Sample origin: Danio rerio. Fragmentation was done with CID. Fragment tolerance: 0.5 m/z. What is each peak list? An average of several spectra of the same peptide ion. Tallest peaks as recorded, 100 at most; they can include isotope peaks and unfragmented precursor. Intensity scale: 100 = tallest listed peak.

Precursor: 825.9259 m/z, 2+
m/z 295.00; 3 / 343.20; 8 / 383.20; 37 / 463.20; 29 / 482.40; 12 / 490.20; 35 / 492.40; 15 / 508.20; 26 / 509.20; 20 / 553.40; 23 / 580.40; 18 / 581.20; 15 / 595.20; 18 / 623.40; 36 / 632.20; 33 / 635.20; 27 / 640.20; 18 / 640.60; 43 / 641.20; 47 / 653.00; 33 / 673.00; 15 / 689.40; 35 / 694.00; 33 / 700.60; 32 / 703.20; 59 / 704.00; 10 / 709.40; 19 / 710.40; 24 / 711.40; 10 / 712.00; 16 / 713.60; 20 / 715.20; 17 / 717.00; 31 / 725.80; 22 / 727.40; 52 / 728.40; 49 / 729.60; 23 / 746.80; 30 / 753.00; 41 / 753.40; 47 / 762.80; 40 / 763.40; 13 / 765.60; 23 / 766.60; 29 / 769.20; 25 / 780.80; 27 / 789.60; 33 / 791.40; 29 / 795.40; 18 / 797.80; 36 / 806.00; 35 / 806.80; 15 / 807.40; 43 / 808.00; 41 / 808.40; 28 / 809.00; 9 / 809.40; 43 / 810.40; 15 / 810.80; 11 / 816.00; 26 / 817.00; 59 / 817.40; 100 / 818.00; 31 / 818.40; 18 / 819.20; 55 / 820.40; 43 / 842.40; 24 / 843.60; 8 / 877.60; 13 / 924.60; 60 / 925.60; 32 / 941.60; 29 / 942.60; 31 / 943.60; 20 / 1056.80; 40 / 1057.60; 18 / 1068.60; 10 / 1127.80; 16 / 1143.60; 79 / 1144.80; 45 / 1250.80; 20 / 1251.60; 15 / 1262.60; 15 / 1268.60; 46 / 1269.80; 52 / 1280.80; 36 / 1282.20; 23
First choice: TVAVHSDVDSSAVHVK
Confidence: secure
Mods: none; Monoisotopic mass: 1649.8373 Da; Matched intensity: 31%; Bond coverage: 10 of 15; Order not fixed by the main ion series: T1-V4, H14-K16
Fragment annotation:
ion	m/z
a4	343.20
y3	383.20
y4	482.40
b5	508.20
y5	553.40
b6	595.20
y6	640.60
y7-H2O	709.40
b7	710.40
b7 M+1	711.40
y7	727.40
b8-H2O	791.40
b8	809.40
b8 M+1	810.40
parent-H2O^2	817.00
y8	842.40
y8 M+1	843.60
b9	924.60
b9 M+1	925.60
y9	941.60
y10	1056.80
y11	1143.60
y12-H2O	1262.60
b13	1268.60
y12	1280.80